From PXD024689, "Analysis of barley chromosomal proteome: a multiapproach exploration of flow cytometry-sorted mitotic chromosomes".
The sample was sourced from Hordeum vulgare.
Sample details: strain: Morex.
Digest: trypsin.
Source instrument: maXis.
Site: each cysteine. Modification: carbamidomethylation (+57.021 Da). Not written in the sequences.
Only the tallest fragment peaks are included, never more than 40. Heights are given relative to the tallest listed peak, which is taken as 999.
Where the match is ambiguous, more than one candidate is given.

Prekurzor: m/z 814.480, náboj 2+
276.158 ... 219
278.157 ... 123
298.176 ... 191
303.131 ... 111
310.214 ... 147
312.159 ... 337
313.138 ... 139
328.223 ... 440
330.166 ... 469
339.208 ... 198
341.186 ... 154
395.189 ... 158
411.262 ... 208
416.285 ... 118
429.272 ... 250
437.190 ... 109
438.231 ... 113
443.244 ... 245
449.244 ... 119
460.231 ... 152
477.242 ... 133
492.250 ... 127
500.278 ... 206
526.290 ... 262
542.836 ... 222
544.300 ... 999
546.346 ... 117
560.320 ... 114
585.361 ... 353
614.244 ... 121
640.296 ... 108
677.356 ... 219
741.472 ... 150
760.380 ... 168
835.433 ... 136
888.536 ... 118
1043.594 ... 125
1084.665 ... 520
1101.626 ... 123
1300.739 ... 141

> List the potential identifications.
TLLTDPVFRPLVEK (0.99)

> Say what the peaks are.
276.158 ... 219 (y2)
278.157 ... 123 (unknown)
298.176 ... 191 (unknown)
303.131 ... 111 (unknown)
310.214 ... 147 (b3-18)
312.159 ... 337 (int. DPV)
313.138 ... 139 (unknown)
328.223 ... 440 (b3)
330.166 ... 469 (int. LTD)
339.208 ... 198 (unknown)
341.186 ... 154 (unknown)
395.189 ... 158 (unknown)
411.262 ... 208 (b4-18)
416.285 ... 118 (unknown)
429.272 ... 250 (b4)
437.190 ... 109 (unknown)
438.231 ... 113 (unknown)
443.244 ... 245 (unknown)
449.244 ... 119 (unknown)
460.231 ... 152 (unknown)
477.242 ... 133 (unknown)
492.250 ... 127 (unknown)
500.278 ... 206 (unknown)
526.290 ... 262 (b5-18)
542.836 ... 222 (y9^2)
544.300 ... 999 (b5)
546.346 ... 117 (unknown)
560.320 ... 114 (unknown)
585.361 ... 353 (y5)
614.244 ... 121 (unknown)
640.296 ... 108 (unknown)
677.356 ... 219 (unknown)
741.472 ... 150 (y6)
760.380 ... 168 (unknown)
835.433 ... 136 (unknown)
888.536 ... 118 (y7)
1043.594 ... 125 (b9)
1084.665 ... 520 (y9)
1101.626 ... 123 (unknown)
1300.739 ... 141 (y11)

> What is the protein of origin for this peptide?
L-ascorbate peroxidase (LOC123448947, A0A8I6XQZ2), residues 210 to 223.

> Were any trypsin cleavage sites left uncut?
None were missed.

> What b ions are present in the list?
b3, b4, b5 and b9.

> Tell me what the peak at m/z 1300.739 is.
m/z 1300.739 is identified as y11, representing the last 11 residues (TDPVFRPLVEK), charge 1+.